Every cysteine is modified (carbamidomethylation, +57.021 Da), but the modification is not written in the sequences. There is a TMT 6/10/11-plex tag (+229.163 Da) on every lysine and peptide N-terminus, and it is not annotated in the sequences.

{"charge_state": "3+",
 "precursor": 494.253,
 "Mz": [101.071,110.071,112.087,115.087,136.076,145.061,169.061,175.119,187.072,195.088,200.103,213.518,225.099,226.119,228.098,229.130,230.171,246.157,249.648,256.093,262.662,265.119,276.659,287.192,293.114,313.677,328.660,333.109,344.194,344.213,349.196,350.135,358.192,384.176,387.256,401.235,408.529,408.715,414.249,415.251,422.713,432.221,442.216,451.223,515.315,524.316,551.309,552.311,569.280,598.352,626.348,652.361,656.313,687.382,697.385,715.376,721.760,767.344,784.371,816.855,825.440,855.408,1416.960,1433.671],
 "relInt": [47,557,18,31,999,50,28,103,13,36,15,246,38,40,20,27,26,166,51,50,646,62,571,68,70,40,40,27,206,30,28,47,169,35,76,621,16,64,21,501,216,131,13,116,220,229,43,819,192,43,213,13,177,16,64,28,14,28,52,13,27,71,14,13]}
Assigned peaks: Q immonium at 101.071, H immonium at 110.071, R-NH3 immonium at 112.087, y1+ at 175.119, y2-NH3+ at 229.130, tag ion at 230.171, y2+ at 246.157, b1+ at 287.192, y6++ at 328.660, b2+ at 344.213, y7-NH3++ at 384.176, b3+ at 401.235, y4+ at 432.221, y5+ at 569.280, a5+ at 598.352, b5+ at 626.348, y6+ at 656.313, b6+ at 697.385, y7-NH3+ at 767.344, y7+ at 784.371, b7+ at 825.440, y8+ at 855.408
Top hit: GGGPQAQSHGEAR
Probability correct: 99%
Mods: only the fixed ones; Bonds covered: 10 of 12; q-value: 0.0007; Protein's organism: Homo sapiens; Neutral mass: 1479.737 Da; Residues the ladder does not order: P4-Q5, G10-E11

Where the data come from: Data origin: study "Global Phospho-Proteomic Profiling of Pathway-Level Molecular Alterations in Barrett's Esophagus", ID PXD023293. The sample was sourced from Homo sapiens. Sample conditions: material: esophageal biopsy; multiplexed: Barrett's esophagus, paired adjacent normal and non-Barrett's control biopsies. Enzymatic digestion was performed using trypsin. The experiment used Q Exactive HF-X as its mass spectrometer. Multiply charged fragments may be listed at their singly charged m/z, since the data were charge-deconvoluted.